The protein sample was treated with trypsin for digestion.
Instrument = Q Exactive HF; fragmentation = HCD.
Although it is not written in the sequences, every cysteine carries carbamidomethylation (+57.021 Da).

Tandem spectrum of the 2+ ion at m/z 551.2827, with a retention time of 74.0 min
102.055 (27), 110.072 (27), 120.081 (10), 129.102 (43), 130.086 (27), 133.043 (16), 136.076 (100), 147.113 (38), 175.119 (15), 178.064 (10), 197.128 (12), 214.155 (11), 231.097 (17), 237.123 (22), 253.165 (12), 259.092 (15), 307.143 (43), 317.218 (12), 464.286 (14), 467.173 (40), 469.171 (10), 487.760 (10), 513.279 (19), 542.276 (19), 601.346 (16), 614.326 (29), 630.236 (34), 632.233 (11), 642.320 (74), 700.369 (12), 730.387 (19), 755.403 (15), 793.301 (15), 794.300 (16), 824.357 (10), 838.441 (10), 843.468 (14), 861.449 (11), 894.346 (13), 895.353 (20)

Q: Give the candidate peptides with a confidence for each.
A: EEIEHFGIK (prob. 99%)

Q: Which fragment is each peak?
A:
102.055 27 a_1+
110.072 27 H immonium
120.081 10 F immonium
129.102 43 y_1-H2O+
130.086 27 y_1-NH3+
133.043 16 ?
136.076 100 ?
147.113 38 y_1+
175.119 15 ?
178.064 10 ?
197.128 12 ?
214.155 11 ?
231.097 17 a_2+
237.123 22 ?
253.165 12 ?
259.092 15 b_2+
307.143 43 ?
317.218 12 y_3+
464.286 14 y_4+
467.173 40 ?
469.171 10 ?
487.760 10 ?
513.279 19 ?
542.276 19 parent-H2O++
601.346 16 y_5+
614.326 29 ?
630.236 34 ?
632.233 11 ?
642.320 74 ?
700.369 12 ?
730.387 19 y_6+
755.403 15 ?
793.301 15 ?
794.300 16 ?
824.357 10 b_7-H2O+
838.441 10 ?
843.468 14 y_7+
861.449 11 ?
894.346 13 ?
895.353 20 ?

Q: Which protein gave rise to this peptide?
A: Septin-4 (SEPTIN4, O43236), residues 308 to 316.

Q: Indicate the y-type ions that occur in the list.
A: y1, y3, y4, y5, y6 and y7.

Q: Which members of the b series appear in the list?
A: b2.

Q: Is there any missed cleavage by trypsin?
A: No missed cleavages.